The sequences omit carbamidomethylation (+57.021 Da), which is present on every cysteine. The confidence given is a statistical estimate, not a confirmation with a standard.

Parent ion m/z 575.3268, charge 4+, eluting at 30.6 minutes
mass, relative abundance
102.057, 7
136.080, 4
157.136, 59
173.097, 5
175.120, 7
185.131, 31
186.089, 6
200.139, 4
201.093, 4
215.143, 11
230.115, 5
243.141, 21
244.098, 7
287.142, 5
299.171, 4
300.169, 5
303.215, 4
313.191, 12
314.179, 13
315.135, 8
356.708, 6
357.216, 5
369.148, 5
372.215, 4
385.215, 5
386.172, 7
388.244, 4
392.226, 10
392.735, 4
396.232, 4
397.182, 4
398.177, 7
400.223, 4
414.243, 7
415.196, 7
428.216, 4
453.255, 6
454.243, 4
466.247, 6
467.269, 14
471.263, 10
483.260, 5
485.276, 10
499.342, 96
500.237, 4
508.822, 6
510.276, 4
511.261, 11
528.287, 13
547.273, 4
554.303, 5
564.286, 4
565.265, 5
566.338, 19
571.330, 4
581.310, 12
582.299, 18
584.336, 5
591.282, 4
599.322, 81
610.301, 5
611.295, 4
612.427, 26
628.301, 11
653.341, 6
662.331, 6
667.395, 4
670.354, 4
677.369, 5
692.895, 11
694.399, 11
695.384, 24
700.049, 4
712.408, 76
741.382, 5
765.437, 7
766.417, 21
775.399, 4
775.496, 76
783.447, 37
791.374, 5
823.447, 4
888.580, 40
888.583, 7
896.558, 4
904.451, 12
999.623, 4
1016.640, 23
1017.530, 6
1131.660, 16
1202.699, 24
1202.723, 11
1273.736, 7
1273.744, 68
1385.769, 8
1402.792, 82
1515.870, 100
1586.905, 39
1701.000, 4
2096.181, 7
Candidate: AIQTANIALEAADQLYIPVKR, 0.99
Mods: none; Chemical formula: C103H172N28O31; Theoretical neutral mass: 2297.2743 Da; Error: +1.6 ppm; Matched intensity: 73%; Neutral mass: 2297.278 Da; Order not shown by the fragments: A1-I2, P18-V19
Labelled peaks: Imm-E = 102.057; Imm-Y = 136.080; a2 = 157.136; y1 = 175.120; b2 = 185.131; internal AN = 186.089; internal QT = 230.115; y2 = 303.215; b3 = 313.191; internal ADQ = 315.135; internal ALEA = 385.215; internal AADQ = 386.172; y6 2+ = 388.244; b4-H2O = 396.232; internal TANI = 400.223; b4 = 414.243; internal QTAN = 415.196; b5-H2O = 467.269; b5 = 485.276; y4 = 499.342; y8 2+ = 508.822; y9 2+ = 566.338; a6 = 571.330; b6-H2O = 581.310; b6-NH3 = 582.299; b6 = 599.322; y5 = 612.427; y12-H2O 2+ = 692.895; b7-H2O = 694.399; b7-NH3 = 695.384; b7 = 712.408; b8-H2O = 765.437; b8-NH3 = 766.417; y6 = 775.496; b8 = 783.447; y7 = 888.580; y8-NH3 = 999.623; y8 = 1016.640; y9 = 1131.660; y10 = 1202.699; y11 = 1273.736; y12-NH3 = 1385.769; y12 = 1402.792; y13 = 1515.870; y14 = 1586.905; y19-H2O = 2096.181

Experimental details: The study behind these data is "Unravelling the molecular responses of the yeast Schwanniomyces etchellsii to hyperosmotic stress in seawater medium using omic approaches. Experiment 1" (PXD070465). Experimental condition: organism: Schwanniomyces etchellsii; strain: CECT 11406; material: yeast cells. Digested with trypsin. The spectra were recorded on TripleTOF 6600+.